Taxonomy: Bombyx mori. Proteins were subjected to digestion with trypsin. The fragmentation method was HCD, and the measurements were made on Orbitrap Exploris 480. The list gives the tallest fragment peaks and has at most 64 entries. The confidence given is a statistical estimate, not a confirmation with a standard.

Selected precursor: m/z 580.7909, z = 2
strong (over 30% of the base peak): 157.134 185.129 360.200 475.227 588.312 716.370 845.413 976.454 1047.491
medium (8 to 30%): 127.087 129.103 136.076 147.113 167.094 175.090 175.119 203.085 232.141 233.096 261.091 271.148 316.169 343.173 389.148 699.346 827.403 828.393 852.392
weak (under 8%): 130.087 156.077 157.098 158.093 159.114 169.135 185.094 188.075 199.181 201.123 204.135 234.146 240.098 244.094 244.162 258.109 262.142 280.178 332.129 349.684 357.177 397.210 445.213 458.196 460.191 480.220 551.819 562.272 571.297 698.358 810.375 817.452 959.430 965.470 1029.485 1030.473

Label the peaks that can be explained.
175.119 is y1; 232.141 is y2; 360.200 is y3; 475.227 is y4; 588.312 is y5; 716.370 is y6; 845.413 is y7; 976.454 is y8; 1047.491 is y9; 185.129 is b2; 316.169 is b3; 445.213 is b4; 158.093 is y1-NH3; 343.173 is y3-NH3; 458.196 is y4-NH3; 698.358 is y6-H2O; 699.346 is y6-NH3; 349.684 is y6-H2O++; 827.403 is y7-H2O; 828.393 is y7-NH3; 959.430 is y8-NH3; 480.220 is y8-NH3++; 1029.485 is y9-H2O; 1030.473 is y9-NH3; 157.134 is a2; 175.090 is internal-AM-CO; 203.085 is internal-AM; 233.096 is internal-ME-CO; 240.098 is internal-EQ-H2O; 244.094 is internal-DQ; 258.109 is internal-EQ; 261.091 is internal-ME; 332.129 is internal-AME; 357.177 is internal-QLD; 389.148 is internal-MEQ; 460.191 is internal-AMEQ

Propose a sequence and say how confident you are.
IAMEQLDQGR
Estimated confidence: 0.99

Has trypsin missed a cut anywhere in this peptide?
Zero missed sites.

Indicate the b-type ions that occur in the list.
b2, b3 and b4.